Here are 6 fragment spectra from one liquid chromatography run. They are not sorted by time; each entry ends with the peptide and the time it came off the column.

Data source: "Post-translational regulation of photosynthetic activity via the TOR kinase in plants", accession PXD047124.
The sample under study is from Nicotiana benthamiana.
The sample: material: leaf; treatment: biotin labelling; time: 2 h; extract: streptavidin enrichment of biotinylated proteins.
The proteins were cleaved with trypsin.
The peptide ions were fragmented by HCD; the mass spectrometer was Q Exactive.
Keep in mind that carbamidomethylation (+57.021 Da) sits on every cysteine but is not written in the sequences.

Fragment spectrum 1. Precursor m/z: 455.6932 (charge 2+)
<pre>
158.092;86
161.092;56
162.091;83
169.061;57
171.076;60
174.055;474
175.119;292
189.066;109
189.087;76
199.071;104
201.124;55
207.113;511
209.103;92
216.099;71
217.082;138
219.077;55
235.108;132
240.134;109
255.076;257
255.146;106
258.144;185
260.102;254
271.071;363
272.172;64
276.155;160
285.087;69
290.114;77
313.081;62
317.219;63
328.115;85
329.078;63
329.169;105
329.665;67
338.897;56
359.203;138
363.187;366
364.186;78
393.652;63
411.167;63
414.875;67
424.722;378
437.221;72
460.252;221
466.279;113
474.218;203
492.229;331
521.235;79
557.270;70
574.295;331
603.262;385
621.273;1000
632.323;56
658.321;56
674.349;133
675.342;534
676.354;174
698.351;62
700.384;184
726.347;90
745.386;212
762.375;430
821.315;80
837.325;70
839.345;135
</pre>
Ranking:
- AW[Dioxidation]EESEK	90%
What each peak is: 621.273 y(5); 603.262 y(5)-H2O; 363.187 y(3); 492.229 y(4); 474.218 y(4)-H2O; 258.144 y(2)-H2O; 276.155 y(2); 839.345 y(6); 290.114 b(2); 411.167 y(6)-H2O++
Elution time: 12.9 minutes

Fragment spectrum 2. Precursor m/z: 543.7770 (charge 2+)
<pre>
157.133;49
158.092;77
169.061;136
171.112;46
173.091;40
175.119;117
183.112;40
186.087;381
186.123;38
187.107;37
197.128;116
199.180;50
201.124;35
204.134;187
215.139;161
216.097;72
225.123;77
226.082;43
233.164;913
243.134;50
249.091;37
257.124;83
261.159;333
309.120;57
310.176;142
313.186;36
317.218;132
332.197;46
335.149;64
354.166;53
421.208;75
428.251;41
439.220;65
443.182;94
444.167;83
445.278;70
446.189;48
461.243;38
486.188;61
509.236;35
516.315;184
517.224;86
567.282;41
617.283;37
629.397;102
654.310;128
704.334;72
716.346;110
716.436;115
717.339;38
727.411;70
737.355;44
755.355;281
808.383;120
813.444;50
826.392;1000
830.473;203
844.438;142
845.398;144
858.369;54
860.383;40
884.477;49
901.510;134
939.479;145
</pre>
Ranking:
- FLATSQEYK	99%
What each peak is: 826.392 y(7); 233.164 a(2); 261.159 b(2); 755.355 y(6); 939.479 y(8); 310.176 y(2); 654.310 y(5); 808.383 y(7)-H2O; 421.208 y(3)-H2O; 216.097 int(SQ); 439.220 y(3); 446.189 int(TSQE); 332.197 b(3); 567.282 y(4); 173.091 int(AT); 461.243 y(8)-H2O++
Elution time: 20.2 minutes

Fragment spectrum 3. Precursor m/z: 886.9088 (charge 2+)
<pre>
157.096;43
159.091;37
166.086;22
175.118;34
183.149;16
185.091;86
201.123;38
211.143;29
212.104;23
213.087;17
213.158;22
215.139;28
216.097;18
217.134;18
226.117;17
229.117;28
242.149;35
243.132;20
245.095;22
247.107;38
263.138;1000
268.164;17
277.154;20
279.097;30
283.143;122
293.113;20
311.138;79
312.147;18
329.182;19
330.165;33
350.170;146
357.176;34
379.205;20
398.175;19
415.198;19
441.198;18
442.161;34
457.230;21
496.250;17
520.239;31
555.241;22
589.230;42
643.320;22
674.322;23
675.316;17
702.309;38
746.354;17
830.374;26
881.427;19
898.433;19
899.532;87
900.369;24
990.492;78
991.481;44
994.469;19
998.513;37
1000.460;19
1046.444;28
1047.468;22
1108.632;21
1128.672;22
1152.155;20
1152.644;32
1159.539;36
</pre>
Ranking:
- FYYDLQSELYTSPF	99%
What each peak is: 263.138 y(2); 350.170 y(3); 283.143 a(2); 185.091 int(SP); 311.138 b(2); 157.096 int(SP-CO); 589.230 b(4); 702.309 b(5); 201.123 int(DL-CO); 242.149 int(LQ); 442.161 int(YYD); 357.176 int(DLQ); 330.165 int(SEL); 520.239 int(YDLQ); 279.097 int(YD); 215.139 int(EL-CO); 1046.444 b(8); 229.117 int(DL); 830.374 b(6); 900.369 b(7)-NH3; 555.241 int(YYDL); 166.086 y(1); 277.154 int(LY); 243.132 int(EL); 329.182 int(LQS); 216.097 int(QS)
Elution time: 54.4 minutes

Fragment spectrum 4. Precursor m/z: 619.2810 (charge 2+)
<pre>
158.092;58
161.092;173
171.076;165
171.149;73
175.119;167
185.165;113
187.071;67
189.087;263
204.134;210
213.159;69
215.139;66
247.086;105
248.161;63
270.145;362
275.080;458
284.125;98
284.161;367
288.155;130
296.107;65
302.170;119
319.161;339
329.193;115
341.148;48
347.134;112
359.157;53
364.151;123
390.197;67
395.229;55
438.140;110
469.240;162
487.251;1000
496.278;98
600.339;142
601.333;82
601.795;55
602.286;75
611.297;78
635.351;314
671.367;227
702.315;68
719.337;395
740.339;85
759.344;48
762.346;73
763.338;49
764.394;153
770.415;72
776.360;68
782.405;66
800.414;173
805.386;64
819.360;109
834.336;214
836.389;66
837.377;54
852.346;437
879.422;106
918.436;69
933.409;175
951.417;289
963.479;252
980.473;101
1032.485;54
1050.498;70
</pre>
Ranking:
- NCYEALPAN[Deamidated]GK	99%
What each peak is: 487.251 y(5); 275.080 b(2); 319.161 y(3); 963.479 y(9); 671.367 y(7); 204.134 y(2); 800.414 y(8); 600.339 y(6); 364.151 int(YEA); 438.140 b(3); 247.086 a(2); 284.125 int(PAN[Deamidated]); 390.197 y(4); 782.405 y(8)-H2O; 341.148 int(PAN[Deamidated]G)
Elution time: 19.2 minutes

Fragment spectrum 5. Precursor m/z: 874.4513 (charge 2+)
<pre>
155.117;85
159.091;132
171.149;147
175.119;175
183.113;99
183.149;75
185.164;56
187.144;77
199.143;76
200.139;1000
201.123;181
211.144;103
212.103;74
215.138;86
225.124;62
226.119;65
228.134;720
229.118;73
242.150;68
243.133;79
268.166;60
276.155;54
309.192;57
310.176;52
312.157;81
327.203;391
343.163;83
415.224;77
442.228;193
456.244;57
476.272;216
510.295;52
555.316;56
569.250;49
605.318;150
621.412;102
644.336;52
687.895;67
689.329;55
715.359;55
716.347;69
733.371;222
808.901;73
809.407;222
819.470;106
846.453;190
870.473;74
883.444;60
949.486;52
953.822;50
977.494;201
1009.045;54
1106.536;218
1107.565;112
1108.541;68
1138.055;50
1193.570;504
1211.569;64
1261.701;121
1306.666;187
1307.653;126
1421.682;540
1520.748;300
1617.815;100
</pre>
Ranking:
- NLVDLSEMIQESIEK	90%
What each peak is: 200.139 a(2); 228.134 b(2); 1421.682 y(12); 1193.570 y(10); 327.203 b(3); 1520.748 y(13); 733.371 y(6); 1106.536 y(9); 476.272 y(4); 977.494 y(8); 442.228 b(4); 846.453 y(7); 1306.666 y(11); 201.123 int(LS); 605.318 y(5); 183.113 int(LS-H2O); 215.138 int(IE-CO); 243.133 int(IE); 415.224 y(7)-NH3++; 808.901 y(14)-NH3++; 229.118 int(DL); 716.347 y(6)-NH3; 242.150 int(IQ); 225.124 int(IE-H2O); 309.192 b(3)-H2O; 555.316 b(5); 715.359 y(6)-H2O; 276.155 y(2); 310.176 b(3)-NH3
Elution time: 54.1 minutes

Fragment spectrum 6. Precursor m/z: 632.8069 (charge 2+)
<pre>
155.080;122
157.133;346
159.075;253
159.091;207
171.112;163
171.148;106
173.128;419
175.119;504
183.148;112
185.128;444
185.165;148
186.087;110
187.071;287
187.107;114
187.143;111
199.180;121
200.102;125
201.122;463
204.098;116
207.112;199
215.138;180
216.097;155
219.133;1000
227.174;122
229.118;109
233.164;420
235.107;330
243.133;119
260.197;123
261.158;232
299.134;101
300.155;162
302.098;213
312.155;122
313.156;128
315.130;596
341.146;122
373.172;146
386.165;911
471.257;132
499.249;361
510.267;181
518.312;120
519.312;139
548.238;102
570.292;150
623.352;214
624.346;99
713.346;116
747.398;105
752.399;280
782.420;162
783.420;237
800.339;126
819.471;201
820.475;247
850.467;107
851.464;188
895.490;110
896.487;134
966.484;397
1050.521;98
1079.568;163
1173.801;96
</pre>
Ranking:
- DAQAIADDVFSL	99%
What each peak is: 219.133 y(2); 386.165 b(4); 315.130 b(3); 201.122 y(2)-H2O; 499.249 b(5); 187.071 b(2); 159.075 a(2); 302.098 int(ADD); 300.155 int(IAD); 570.292 b(6); 471.257 a(5); 800.339 b(8)
Elution time: 53.1 minutes